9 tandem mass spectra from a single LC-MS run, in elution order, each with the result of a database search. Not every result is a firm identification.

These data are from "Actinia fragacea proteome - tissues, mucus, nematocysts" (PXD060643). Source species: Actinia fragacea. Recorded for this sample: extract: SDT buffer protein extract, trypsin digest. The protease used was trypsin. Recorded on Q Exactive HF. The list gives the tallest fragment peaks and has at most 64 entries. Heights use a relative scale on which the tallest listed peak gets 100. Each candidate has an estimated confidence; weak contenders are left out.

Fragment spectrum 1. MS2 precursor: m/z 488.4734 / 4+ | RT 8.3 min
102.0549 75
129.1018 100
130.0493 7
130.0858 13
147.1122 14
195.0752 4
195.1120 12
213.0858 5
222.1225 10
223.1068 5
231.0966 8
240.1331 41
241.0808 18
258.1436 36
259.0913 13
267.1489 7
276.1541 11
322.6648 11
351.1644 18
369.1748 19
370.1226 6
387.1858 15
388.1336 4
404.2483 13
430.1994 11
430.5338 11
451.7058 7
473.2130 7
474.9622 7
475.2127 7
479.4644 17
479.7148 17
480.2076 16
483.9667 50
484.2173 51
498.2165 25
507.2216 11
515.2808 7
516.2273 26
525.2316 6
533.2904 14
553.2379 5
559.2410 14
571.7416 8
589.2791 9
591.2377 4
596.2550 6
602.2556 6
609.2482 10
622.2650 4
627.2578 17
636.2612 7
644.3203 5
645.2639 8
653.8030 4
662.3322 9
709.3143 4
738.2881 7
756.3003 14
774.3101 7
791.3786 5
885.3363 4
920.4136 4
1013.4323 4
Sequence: EEEKEKSDQNANTNDAK picked at isotope +1 - 90%
Explained intensity: 51%
Protein: Arginine kinase-like (LOC116308988, A0A6P8J6I9)
Location: 397-413
Peak labels: 102.0549 (a1); 129.1018 (y1-H2O); 130.0858 (y1-NH3); 147.1122 (y1); 231.0966 (a2); 241.0808 (b2-H2O); 259.0913 (b2); 370.1226 (b3-H2O); 387.1858 (b6^2+); 388.1336 (b3); 479.7148 (y9-NH3^2+); 483.9667 (parent-NH3^4+); 484.2173 (parent-NH3^4+ 13C); 498.2165 (b4-H2O); 515.2808 (internal EKEK); 516.2273 (b4); 627.2578 (b5-H2O); 645.2639 (b5); 709.3143 (y13-NH3^2+)

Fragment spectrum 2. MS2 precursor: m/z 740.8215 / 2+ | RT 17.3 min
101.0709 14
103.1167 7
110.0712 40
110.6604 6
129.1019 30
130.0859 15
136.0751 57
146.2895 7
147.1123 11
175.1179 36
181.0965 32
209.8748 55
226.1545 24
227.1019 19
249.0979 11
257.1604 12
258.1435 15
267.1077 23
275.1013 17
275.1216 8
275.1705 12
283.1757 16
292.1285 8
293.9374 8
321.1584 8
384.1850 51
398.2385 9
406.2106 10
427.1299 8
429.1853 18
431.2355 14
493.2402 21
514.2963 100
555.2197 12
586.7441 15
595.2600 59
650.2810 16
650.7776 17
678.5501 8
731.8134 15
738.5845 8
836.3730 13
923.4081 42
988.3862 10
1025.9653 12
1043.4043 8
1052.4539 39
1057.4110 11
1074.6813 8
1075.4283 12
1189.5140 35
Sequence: YQHESDLDSMQK - 99%
Explained intensity: 55%
Protein: Tropomyosin-2-like (LOC116295717, A0A6P8I3W1)
Location: 45-56
Peak labels: 101.0709 (immonium Q); 110.0712 (immonium H); 129.1019 (y1-H2O); 130.0859 (y1-NH3); 136.0751 (immonium Y); 147.1123 (y1); 249.0979 (internal HE-H2O); 257.1604 (y2-H2O); 258.1435 (y2-NH3); 267.1077 (internal HE); 275.1013 (b2-NH3); 275.1705 (y2); 292.1285 (b2); 406.2106 (y3); 429.1853 (b3); 493.2402 (y4); 586.7441 (y10-NH3^2+); 595.2600 (y10^2+); 650.2810 (y11-H2O^2+); 650.7776 (y11-NH3^2+); 731.8134 (parent-H2O^2+); 836.3730 (y7); 923.4081 (y8); 1052.4539 (y9); 1057.4110 (b9-H2O); 1075.4283 (b9); 1189.5140 (y10)

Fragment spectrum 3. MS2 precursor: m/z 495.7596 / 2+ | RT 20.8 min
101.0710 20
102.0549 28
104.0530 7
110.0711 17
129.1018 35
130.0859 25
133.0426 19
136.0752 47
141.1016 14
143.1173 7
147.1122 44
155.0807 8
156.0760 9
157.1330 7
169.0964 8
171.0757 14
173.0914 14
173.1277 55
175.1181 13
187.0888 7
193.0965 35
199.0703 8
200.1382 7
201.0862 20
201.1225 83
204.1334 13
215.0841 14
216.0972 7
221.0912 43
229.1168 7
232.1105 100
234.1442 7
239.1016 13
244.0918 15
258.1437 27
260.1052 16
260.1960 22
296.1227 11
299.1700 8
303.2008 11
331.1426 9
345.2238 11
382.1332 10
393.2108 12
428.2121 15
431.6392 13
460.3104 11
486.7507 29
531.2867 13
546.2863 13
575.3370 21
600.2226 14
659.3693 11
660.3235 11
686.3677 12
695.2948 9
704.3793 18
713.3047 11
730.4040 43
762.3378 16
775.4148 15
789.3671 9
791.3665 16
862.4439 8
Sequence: C[Carbamidomethyl]VAINEVGK picked at isotope +1 - 99%
Explained intensity: 32%
Protein: Titin-like isoform X3 (LOC116288075, A0A6P8HDK5)
Location: 5107-5115
Peak labels: 102.0549 (immonium E); 129.1018 (y1-H2O); 130.0859 (y1-NH3); 133.0426 (a1); 147.1122 (y1); 204.1334 (y2); 232.1105 (a2); 260.1052 (b2); 299.1700 (internal AIN); 303.2008 (y3); 331.1426 (b3); 428.2121 (internal AINE); 546.2863 (y5); 659.3693 (y6); 730.4040 (y7)

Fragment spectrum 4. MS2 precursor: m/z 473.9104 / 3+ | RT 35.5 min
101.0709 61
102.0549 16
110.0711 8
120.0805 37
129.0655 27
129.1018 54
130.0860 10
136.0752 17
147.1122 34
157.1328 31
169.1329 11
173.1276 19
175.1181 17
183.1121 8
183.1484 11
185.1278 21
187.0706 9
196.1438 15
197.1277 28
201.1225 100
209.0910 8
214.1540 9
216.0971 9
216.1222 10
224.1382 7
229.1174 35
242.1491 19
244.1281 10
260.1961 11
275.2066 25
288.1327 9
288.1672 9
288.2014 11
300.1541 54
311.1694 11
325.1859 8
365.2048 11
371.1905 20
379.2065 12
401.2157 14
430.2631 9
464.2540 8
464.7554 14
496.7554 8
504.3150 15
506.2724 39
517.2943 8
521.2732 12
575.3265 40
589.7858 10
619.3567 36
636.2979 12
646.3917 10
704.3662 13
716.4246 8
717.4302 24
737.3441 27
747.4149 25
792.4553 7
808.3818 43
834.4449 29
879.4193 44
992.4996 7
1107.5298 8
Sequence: no peptide assigned

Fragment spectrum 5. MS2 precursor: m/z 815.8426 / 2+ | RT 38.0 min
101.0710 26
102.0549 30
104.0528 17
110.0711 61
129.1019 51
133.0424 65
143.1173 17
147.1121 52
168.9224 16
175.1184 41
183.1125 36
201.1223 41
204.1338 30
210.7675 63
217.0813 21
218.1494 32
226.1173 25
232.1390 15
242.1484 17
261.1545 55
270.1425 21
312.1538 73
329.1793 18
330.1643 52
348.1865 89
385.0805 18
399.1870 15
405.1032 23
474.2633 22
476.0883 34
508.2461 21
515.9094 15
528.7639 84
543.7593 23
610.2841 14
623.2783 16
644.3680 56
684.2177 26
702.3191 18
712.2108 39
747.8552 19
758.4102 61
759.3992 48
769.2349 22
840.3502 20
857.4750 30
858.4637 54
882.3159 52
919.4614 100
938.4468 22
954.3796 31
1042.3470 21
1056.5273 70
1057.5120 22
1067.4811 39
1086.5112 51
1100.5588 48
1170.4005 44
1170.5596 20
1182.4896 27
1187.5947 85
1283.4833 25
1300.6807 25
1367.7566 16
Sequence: C[Pyro-carbamidomethyl]DGC[Carbamidomethyl]VHGLC[Carbamidomethyl]QISGGK - 70%
Peak labels: 101.0710 (immonium Q); 110.0711 (immonium H); 129.1019 (y1-H2O); 133.0424 (immonium C(cam)); 147.1121 (y1); 204.1338 (y2); 261.1545 (y3); 329.1793 (internal QIS); 348.1865 (y4); 476.0883 (b4); 528.7639 (y10^2+); 684.2177 (a6); 712.2108 (b6); 769.2349 (b7); 882.3159 (b8); 919.4614 (y9); 1042.3470 (b9); 1056.5273 (y10); 1170.4005 (b10); 1283.4833 (b11)

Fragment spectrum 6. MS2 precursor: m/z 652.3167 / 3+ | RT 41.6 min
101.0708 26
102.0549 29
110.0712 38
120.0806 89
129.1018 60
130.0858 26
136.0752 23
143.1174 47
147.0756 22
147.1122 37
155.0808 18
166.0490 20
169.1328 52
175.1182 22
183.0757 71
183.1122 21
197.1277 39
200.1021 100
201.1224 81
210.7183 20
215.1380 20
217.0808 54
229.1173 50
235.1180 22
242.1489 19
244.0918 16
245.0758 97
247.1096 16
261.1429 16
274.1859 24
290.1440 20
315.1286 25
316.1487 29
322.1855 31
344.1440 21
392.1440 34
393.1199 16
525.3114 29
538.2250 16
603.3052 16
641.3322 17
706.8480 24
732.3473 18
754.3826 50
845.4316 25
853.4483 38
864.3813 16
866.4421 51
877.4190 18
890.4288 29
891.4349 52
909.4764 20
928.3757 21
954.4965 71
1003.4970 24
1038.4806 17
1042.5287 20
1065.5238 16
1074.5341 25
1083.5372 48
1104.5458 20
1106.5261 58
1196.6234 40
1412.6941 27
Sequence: AQDEVSELQ[Deamidated]TVNDHLQK - 99%
Explained intensity: 37%
Protein: Leucine-rich repeat flightless-interacting protein 2-like (LOC116294515, A0A6P8HS56)
Location: 357-373
Peak labels: 101.0708 (immonium Q); 102.0549 (immonium E); 110.0712 (immonium H); 129.1018 (y1-H2O); 130.0858 (y1-NH3); 147.1122 (y1); 183.0757 (b2-NH3); 200.1021 (b2); 315.1286 (b3); 316.1487 (internal EVS); 344.1440 (internal DEV); 525.3114 (y4); 706.8480 (y12^2+); 754.3826 (y6); 853.4483 (y7); 954.4965 (y8); 1065.5238 (y9-H2O); 1083.5372 (y9); 1196.6234 (y10); 1412.6941 (y12)

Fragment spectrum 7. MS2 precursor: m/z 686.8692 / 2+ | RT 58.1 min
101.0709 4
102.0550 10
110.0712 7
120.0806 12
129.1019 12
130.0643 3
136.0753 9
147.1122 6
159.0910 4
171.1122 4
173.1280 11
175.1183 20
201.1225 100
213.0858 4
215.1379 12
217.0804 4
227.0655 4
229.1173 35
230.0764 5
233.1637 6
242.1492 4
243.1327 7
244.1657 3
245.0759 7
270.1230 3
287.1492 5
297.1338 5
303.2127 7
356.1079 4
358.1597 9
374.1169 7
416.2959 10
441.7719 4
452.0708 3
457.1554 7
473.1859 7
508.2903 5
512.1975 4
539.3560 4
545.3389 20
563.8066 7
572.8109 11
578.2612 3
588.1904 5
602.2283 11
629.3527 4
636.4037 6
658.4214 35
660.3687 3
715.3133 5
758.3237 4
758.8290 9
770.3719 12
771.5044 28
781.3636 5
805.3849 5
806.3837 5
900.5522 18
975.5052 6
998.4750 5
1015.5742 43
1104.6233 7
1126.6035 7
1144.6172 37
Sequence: unknown

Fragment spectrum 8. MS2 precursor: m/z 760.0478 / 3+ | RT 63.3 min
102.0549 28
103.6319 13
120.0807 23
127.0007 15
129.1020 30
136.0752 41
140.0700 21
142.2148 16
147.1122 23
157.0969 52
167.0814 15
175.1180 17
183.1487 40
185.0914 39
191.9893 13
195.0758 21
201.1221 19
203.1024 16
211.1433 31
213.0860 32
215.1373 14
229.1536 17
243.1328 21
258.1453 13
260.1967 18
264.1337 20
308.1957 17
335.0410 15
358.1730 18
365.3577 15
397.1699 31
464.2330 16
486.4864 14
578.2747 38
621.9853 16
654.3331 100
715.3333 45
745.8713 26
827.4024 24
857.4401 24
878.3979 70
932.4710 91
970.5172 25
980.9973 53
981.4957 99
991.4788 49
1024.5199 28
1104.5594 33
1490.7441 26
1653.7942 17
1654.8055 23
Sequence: ETSPPLYGSLELIYHNSTEK - 99%
Explained intensity: 80%
Protein: N-acetylgalactosamine kinase-like (LOC116295842, A0A6P8HWA6)
Location: 15-34
Peak labels: 102.0549 (a1); 129.1020 (y1-H2O); 136.0752 (immonium Y); 147.1122 (y1); 157.0969 (internal SP-CO); 167.0814 (internal SP-H2O); 183.1487 (internal PL-CO); 185.0914 (internal SP); 201.1221 (internal SL); 203.1024 (a2); 211.1433 (internal PL); 213.0860 (b2-H2O); 215.1373 (internal LE-CO); 243.1328 (internal LE); 258.1453 (y2-H2O); 308.1957 (internal PPL); 358.1730 (y6^2+); 397.1699 (b4-H2O); 464.2330 (y4); 578.2747 (y5); 654.3331 (y17^3+); 715.3333 (y6); 745.8713 (y13^2+); 827.4024 (y14^2+); 878.3979 (y7); 932.4710 (y16^2+); 980.9973 (y17^2+); 981.4957 (y17^2+ 13C); 991.4788 (y8); 1024.5199 (y18^2+); 1104.5594 (y9); 1490.7441 (y13); 1653.7942 (y14); 1654.8055 (y14 13C)

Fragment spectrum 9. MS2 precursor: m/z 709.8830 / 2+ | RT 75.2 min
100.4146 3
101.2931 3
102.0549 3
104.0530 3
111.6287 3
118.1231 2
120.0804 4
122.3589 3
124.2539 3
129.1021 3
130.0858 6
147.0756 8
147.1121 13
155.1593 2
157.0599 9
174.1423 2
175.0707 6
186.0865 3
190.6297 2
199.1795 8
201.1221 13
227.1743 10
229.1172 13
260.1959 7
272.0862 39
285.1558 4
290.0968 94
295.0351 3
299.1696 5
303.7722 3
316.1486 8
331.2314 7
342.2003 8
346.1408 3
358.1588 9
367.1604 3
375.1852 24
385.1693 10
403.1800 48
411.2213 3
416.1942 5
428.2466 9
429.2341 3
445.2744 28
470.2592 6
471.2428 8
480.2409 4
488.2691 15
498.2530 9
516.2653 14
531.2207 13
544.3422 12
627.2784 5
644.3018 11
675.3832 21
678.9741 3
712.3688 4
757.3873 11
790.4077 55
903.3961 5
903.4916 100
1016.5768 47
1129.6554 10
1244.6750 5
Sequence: SSDLLLDMVNAIK - 99%
Explained intensity: 85%
Protein: Tropomodulin-1-like (LOC116299878, A0A6P8IEN3)
Location: 272-284
Peak labels: 104.0530 (immonium M); 129.1021 (y1-H2O); 130.0858 (y1-NH3); 147.0756 (a2); 147.1121 (y1); 157.0599 (b2-H2O); 175.0707 (b2); 186.0865 (internal NA); 199.1795 (internal LL-CO); 201.1221 (internal DL-CO); 227.1743 (internal LL); 229.1172 (internal DL); 260.1959 (y2); 272.0862 (b3-H2O); 285.1558 (internal VNA); 290.0968 (b3); 299.1696 (internal NAI); 316.1486 (internal SDL); 331.2314 (y3); 342.2003 (internal DLL); 346.1408 (internal DMV); 375.1852 (a4); 385.1693 (b4-H2O); 403.1800 (b4); 416.1942 (internal MVNA); 428.2466 (y4-NH3); 429.2341 (internal SDLL); 445.2744 (y4); 488.2691 (a5); 498.2530 (b5-H2O); 516.2653 (b5); 544.3422 (y5); 675.3832 (y6); 790.4077 (y7); 903.4916 (y8); 1016.5768 (y9); 1129.6554 (y10); 1244.6750 (y11)